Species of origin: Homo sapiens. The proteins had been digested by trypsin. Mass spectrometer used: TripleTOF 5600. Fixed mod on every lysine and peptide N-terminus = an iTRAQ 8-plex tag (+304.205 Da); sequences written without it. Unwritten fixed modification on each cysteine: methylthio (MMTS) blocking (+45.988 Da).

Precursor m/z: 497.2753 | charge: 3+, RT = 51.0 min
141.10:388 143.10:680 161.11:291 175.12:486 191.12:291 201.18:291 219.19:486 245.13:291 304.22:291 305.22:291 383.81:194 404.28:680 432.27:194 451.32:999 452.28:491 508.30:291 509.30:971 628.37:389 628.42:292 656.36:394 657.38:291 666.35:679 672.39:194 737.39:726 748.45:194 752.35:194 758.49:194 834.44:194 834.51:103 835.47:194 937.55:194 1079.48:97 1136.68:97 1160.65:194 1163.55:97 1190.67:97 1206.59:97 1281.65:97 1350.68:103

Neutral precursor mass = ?
1488.804 Da, from (m/z − 1.00728) × 3.

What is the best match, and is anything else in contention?
FGFPAFSGISR
Certainty: very strong

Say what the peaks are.
175.12: y1
245.13: y2-NH3
452.28: b1
509.30: b2
628.37: a3
656.36: b3
666.35: y6
737.39: y7
834.44: y8

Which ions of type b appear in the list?
b1, b2 and b3.

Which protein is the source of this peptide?
Biliverdin reductase A (BLVRA, P53004), residues 162 to 172.

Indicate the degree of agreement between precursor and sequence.
Calculation gives m/z 497.2750, hence an error of +0.6 ppm.